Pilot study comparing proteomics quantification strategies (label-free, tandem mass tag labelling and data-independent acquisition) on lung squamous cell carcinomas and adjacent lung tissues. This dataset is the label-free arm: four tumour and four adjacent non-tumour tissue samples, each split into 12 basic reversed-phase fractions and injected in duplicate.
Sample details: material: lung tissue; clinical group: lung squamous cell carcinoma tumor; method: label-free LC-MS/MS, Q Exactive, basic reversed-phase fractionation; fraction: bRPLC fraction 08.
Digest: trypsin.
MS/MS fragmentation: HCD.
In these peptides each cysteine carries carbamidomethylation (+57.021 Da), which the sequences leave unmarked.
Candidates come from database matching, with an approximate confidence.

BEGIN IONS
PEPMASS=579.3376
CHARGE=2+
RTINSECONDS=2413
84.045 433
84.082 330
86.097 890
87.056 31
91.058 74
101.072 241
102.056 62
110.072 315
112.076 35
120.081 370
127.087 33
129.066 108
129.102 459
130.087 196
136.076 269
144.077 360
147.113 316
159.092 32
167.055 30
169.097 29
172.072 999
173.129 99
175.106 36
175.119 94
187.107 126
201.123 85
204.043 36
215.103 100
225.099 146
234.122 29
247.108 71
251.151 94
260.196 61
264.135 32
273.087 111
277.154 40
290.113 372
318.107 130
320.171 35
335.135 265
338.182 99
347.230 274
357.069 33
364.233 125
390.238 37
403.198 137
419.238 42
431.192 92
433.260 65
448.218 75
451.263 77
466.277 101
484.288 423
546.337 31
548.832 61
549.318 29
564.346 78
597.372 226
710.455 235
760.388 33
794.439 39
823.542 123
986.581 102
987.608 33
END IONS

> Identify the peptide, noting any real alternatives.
{"[+43.0058]-QYLLLHSLK": 0.99}

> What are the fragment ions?
84.05 immonium Q-17, 84.08 immonium K-17, 86.10 immonium L/I, 101.07 immonium Q, 110.07 immonium H, 129.10 y1-18, 130.09 y1-17, 136.08 immonium Y, 144.08 a1, 147.11 y1, 172.07 b1, 173.13 int. SL-28, 201.12 int. SL, 225.10 int. HS, 251.15 int. LH, 260.20 y2, 277.15 int. YL, 318.11 b2-17, 320.17 int. LHS-18, 335.14 b2, 338.18 int. LHS, 347.23 y3, 364.23 int. LLH, 390.24 int. YLL, 431.19 b3-17, 448.22 b3, 451.26 int. LLHS, 466.28 y4-18, 484.29 y4, 597.37 y5, 710.46 y6, 823.54 y7